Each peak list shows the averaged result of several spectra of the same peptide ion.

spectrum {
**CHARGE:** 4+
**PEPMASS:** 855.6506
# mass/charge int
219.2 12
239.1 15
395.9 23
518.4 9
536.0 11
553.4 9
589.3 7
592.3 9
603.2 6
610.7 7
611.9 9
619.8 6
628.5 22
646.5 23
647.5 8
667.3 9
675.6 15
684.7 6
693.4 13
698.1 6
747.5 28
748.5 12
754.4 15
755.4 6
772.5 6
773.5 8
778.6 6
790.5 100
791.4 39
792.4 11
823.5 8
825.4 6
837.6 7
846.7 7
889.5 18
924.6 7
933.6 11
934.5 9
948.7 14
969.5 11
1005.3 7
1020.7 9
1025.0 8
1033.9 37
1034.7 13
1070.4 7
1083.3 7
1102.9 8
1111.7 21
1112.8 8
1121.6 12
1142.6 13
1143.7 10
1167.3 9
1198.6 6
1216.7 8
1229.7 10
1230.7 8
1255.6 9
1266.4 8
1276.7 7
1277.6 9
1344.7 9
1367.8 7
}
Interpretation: THGQESNSQTQGVGLSVNNHDSPGVVPTSNSER - 99%
Molecular formula: C137H219N47O56; Calculated monoisotopic mass: 3418.5734 Da; Intensity explained: 61%; Bond coverage: 18 of 32; Residues the ladder does not order: T1-H2, G3-E5, S6-N7, S8-Q9, S16-H20, P23-G24, S29-R33
Marked peaks:
790.5 y7
791.4 y7 iso1
1033.9 y20^2
395.9 y7^2
628.5 b12^2
1111.7 y22^2
889.5 y8
754.4 b7
239.1 b2
948.7 y18^2
693.4 y6
1142.6 y11
969.5 b9
536.0 b10^2
1229.7 y12
1143.7 y11 iso1
1344.7 y13
553.4 b5
1255.6 b12
592.3 y5
1216.7 b24^2
1266.4 b25^2
773.5 y7-17
823.5 b8-18
1230.7 y12 iso1
1083.3 y21^2
1005.3 y19^2
1070.4 b10
1198.6 b11
755.4 b7 iso1
772.5 y7-18

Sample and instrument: Sample source (organism): Zea mays. The spectra were recorded with HCD fragmentation. The fragment scans are low resolution (about ±0.5 m/z).